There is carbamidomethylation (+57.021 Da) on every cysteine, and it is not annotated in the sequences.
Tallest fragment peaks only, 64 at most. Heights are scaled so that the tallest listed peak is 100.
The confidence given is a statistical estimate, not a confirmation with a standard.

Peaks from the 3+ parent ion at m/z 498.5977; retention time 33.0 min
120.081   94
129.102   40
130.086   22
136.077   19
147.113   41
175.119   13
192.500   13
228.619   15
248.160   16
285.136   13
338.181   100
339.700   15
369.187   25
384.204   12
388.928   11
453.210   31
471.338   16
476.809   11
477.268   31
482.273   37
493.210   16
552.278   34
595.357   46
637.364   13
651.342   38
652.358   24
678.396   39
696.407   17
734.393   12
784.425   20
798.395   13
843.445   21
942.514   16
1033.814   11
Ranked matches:
1. RPDLLTM(+15.99)VVDYR: almost certain, 99%
Formula: C65H108N18O20S
Precursor mass error: +0.3 ppm
Intensity explained: 55%
Cleavages seen: 9 of 11
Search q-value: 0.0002
Measured neutral mass: 1492.771 Da
Order not fixed by the main ion series: R1-D3
Explained peaks:
y1: 175.119
y2: 338.181
y3: 453.210
y4: 552.278
y5: 651.342
y6: 798.395
b3: 369.187
b4: 482.273
b5: 595.357
b6: 696.407
b7: 843.445
b8: 942.514
b6-H2O: 678.396
b6-H2O++: 339.700
precursor-CH4SO+++: 477.268
imm Y: 136.077

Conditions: Organism of origin: Homo sapiens. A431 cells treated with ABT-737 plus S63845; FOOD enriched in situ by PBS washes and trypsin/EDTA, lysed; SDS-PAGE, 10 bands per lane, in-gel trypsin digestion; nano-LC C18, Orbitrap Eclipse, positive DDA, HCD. Conditions of this sample: strain: A431; treatment: BH3-mimetic cocktail (ABT-737 plus S63845); dose: 2.5 µM ABT-737, 0.5 µM S63845. Digested with trypsin. MS/MS on Orbitrap Eclipse, fragmentation by HCD.